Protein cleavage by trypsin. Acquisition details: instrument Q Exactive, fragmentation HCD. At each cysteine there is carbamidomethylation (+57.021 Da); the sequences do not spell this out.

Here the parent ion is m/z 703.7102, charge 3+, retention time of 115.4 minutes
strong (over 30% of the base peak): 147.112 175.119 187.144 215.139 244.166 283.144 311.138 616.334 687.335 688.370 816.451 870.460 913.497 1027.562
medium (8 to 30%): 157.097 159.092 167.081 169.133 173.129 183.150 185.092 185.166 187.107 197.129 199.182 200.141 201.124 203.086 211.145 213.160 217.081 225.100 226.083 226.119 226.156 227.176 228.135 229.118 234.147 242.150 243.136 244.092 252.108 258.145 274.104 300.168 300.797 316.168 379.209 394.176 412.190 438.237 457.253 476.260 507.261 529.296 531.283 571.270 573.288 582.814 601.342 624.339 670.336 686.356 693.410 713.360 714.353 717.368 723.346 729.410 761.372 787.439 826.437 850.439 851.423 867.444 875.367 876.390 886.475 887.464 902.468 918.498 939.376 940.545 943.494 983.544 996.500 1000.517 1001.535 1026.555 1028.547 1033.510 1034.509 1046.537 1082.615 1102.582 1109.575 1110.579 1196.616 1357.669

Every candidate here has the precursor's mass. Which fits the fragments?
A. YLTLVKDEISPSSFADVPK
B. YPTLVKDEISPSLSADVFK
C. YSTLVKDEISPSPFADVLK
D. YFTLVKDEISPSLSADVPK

Answer D: YFTLVKDEISPSLSADVPK. Matched b and y ions stand at 7 for A, 2 for B, 1 for C and 17 for D.

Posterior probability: 0.99
Interpreted peaks: 283.144 a2, 244.166 y2, 913.497 y9, 816.451 y8, 147.112 y1, 616.334 y6, 311.138 b2, 457.253 y9++, 996.500 b8, 1000.517 y10, 412.190 b3, 571.270 int. PSLSAD, 507.261 b4-H2O, 729.410 y7, 226.156 y2-H2O, 670.336 y13-H2O++, 624.339 b5, 529.296 y5, 826.437 b15++, 394.176 b3-H2O, 850.439 b7-NH3, 1196.616 b10, 1110.579 b9 M+1, 274.104 int. SAD, 1109.575 b9, 1357.669 y13